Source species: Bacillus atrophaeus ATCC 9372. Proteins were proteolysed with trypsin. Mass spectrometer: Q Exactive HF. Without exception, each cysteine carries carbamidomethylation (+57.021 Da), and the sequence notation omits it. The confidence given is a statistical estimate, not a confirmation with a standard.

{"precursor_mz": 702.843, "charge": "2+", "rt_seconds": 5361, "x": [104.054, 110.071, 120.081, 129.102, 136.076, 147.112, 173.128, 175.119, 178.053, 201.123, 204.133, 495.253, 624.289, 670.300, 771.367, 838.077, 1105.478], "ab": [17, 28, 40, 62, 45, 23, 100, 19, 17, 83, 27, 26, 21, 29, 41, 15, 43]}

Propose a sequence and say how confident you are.
SLVGNYFEYQGK
Match confidence: very strong
Also possible: none

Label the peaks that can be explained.
173.128 a2, 201.123 b2, 129.102 y1-H2O, 136.076 imm Y, 1105.478 y9, 771.367 y6, 120.081 imm F, 204.133 y2, 495.253 y4, 147.112 y1, 624.289 y5

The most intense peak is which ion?
m/z 173.128 corresponds to a2, i.e. the first 2 residues (SL), charge 1+, minus CO.

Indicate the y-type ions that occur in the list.
y1, y2, y4, y5, y6 and y9.